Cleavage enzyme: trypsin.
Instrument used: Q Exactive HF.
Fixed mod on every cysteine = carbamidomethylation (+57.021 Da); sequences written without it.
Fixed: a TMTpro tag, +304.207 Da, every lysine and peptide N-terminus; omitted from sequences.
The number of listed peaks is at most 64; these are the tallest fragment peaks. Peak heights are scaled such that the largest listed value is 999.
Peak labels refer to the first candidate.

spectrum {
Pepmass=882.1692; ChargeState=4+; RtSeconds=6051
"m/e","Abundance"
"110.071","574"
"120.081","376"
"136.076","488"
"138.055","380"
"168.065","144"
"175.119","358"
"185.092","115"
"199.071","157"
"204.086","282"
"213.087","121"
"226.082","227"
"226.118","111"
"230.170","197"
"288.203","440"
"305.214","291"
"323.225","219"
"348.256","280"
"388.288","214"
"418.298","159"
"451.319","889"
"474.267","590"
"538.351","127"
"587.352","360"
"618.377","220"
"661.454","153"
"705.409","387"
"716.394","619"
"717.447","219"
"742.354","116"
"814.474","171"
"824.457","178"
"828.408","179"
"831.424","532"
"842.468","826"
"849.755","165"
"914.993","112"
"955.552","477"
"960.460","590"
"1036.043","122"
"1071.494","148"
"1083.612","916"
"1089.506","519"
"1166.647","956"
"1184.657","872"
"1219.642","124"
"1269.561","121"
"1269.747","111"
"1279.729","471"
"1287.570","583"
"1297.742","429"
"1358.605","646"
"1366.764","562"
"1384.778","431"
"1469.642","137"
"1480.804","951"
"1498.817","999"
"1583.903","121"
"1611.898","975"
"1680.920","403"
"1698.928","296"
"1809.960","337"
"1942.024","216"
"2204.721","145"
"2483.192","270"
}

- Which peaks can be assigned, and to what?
  y1+ +R	175.119
y2+ +L	288.203
y4+ +GE	474.267
y5+ +L	587.352
y6+ +E	716.394
y7+ +D	831.424
y8+ +E	960.460
y9+ +E	1089.506
b1+ +I	418.298
b3+ +AE	618.377
b4+ +S	705.409
b5+ +H	842.468
b6+ +L	955.552
b7+ +Q	1083.612
b8+ +T	1184.657
b9+ +I	1297.742
b10+ +S	1384.778
b11+ +N	1498.817
b12+ +L	1611.898
b13+ +S	1698.928
b15+ +EN	1942.024
y9-H2O+	1071.494
y11-H3PO4+	1287.570
y12-H3PO4+	1358.605
b5-H2O+	824.457
b8-H2O+	1166.647
b9-H2O+	1279.729
b10-H2O+	1366.764
b11-H2O+	1480.804
b13-H2O+	1680.920
b14-H2O+	1809.960
a5+	814.474
a9+	1269.747
a12+	1583.903
Imm-H	110.071
intact tag	305.214

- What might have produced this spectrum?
  IAESHLQTISNLSENQAS(ph)EEEDELGELR - 0.99